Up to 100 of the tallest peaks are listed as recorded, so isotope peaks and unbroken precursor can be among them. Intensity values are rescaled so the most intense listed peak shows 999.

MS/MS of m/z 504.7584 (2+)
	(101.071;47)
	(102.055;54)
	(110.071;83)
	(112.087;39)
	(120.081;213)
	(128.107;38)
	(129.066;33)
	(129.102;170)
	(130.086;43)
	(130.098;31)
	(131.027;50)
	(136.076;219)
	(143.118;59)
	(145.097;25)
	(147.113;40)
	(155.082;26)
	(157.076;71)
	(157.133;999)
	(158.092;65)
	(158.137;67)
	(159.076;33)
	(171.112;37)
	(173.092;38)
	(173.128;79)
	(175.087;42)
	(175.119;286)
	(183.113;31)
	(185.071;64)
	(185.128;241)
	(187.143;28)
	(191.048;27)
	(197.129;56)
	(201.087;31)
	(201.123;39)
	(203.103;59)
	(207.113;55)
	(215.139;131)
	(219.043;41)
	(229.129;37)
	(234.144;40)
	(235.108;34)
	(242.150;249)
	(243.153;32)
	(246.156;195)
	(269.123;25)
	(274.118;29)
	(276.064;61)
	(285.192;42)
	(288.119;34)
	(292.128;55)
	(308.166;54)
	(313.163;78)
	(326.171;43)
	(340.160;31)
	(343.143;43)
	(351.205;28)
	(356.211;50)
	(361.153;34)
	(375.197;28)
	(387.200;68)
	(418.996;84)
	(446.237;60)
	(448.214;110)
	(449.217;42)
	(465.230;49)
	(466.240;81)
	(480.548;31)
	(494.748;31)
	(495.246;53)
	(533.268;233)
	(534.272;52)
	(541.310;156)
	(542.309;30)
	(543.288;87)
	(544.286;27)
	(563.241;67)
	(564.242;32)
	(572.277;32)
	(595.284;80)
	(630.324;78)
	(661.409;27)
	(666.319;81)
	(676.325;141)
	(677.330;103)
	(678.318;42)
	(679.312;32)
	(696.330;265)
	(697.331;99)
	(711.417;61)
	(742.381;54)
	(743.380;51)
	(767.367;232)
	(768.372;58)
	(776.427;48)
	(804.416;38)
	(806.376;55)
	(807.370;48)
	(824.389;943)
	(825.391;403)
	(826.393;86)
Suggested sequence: AIGAYSAEAR, probability 99%
Molecular formula: C43H69N13O15 | Calculated mass: 1007.5036 Da | Share of listed intensity explained: 60% | Cleavages seen: 8 of 9 | Organism: Drosophila melanogaster | Observed mass: 1007.502 Da | Order not fixed by the main ion series: A1-I2
Annotation:
GA-CO internal	101.071
immonium E	102.055
immonium R-NH3	112.087
GA internal	129.066
immonium Y	136.076
IG-CO internal	143.118
a2	157.133
y1-NH3	158.092
a2 iso1	158.137
SA internal	159.076
IG internal	171.112
AE-CO internal	173.092
y1	175.119
b2	185.128
AE internal	201.087
AY-CO internal	207.113
y2-NH3	229.129
AY internal	235.108
b3	242.150
b3 iso1	243.153
y2	246.156
SAE internal	288.119
GAY internal	292.128
y6-NH3^2	340.160
y3	375.197
y4	446.237
y5	533.268
y5 iso1	534.272
y6-H2O	678.318
y6	696.330
y6 iso1	697.331
y7	767.367
y7 iso1	768.372
y8-H2O	806.376
y8	824.389
y8 iso1	825.391
y8 iso2	826.393

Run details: The sample was sourced from Drosophila melanogaster. Proteolysis: trypsin. Run on Q Exactive, fragmented with HCD.